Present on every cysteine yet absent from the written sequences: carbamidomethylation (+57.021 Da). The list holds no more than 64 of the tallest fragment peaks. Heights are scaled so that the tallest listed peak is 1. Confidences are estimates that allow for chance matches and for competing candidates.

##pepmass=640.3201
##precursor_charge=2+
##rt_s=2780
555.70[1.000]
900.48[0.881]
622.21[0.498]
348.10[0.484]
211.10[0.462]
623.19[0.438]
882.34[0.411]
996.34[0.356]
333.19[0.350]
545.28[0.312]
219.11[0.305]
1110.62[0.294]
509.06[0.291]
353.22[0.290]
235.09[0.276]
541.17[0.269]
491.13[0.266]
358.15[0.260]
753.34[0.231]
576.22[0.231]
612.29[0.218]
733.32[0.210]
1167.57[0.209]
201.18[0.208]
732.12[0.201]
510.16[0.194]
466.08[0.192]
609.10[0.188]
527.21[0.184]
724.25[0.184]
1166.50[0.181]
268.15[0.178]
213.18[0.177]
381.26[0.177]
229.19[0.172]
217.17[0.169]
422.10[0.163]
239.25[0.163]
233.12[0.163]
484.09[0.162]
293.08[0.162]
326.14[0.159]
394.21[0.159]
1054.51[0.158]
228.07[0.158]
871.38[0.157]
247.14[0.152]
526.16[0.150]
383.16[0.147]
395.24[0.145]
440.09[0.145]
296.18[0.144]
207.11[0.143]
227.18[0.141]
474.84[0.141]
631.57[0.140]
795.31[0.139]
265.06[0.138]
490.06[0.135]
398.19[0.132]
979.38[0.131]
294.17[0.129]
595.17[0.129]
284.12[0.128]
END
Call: LGLNSADFEWK
Confidence: confident
Monoisotopic mass: 1278.6245 Da; Error: +0.9 ppm; Share of listed intensity explained: 23%; Protein match: Stage II sporulation protein D (spoIID, P07372); Protein positions: 272-282; Taxon: Bacillus subtilis; Order taken from the database: F8-E9, W10-K11
Annotation: 333.19 [y2+]; 609.10 [y4+]; 724.25 [y5+]; 795.31 [y6+]; 882.34 [y7+]; 996.34 [y8+]; 555.70 [y9++]; 1166.50 [y10+]; 284.12 [b3+]; 398.19 [b4+]; 979.38 [y8-NH3+]; 381.26 [b4-NH3+]; 631.57 [p-H2O++]

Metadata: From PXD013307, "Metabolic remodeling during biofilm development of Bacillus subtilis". This sample is of Bacillus subtilis subsp. subtilis NCIB 3610 = ATCC 6051 = DSM 10 origin. Sample details: strain: NCIB 3610; material: pellicle biofilm cells; time: 32 h. Digest: trypsin. For these spectra the fragmentation method was HCD. Fragments were measured at unit resolution, so match them within 0.5 m/z.